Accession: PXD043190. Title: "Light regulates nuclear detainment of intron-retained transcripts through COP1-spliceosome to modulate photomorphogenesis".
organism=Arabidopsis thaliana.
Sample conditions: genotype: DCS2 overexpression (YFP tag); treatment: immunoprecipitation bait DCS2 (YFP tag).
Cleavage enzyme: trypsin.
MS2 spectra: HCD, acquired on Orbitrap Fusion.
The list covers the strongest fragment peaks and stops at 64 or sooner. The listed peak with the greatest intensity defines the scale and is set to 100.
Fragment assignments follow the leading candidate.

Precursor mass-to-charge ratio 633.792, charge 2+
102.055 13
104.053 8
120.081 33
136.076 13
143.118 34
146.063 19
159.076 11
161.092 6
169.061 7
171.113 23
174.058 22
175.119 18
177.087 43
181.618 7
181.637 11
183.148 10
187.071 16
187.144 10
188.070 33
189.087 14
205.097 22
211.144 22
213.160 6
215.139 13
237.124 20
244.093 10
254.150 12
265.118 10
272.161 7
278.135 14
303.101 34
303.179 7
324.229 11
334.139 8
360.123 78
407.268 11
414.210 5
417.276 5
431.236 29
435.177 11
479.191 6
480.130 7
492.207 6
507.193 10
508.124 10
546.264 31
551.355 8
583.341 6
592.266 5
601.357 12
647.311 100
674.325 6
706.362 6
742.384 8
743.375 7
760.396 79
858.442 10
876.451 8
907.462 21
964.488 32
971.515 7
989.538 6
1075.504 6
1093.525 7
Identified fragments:
175.119: y1+ +R
303.179: y2+ +Q
431.236: y3+ +Q
546.264: y4+ +D
647.311: y5+ +T
760.396: y6+ +L
907.462: y7+ +F
964.488: y8+ +G
1093.525: y9+ +E
174.058: b1+ +[+42.0106]-M
303.101: b2+ +E
360.123: b3+ +G
507.193: b4+ +F
414.210: y3-NH3+
742.384: y6-H2O+
743.375: y6-NH3+
1075.504: y9-H2O+
146.063: a1+
159.076: internal EG-CO
169.061: internal EG-H2O
187.071: internal EG
187.144: internal LT-CO
205.097: internal GF
215.139: internal LT
244.093: internal DQ
334.139: internal EGF
102.055: imm(E)
104.053: imm(M)
120.081: imm(F)
Best candidate: [+42.0106]-MEGFLTDQQR (prob. 0.99)
PTMs: acetylation on the N-terminus | Molecular formula: C53H83N15O19S | Monoisotopic mass: 1265.5710 Da | Cleavages seen: 9 of 9 | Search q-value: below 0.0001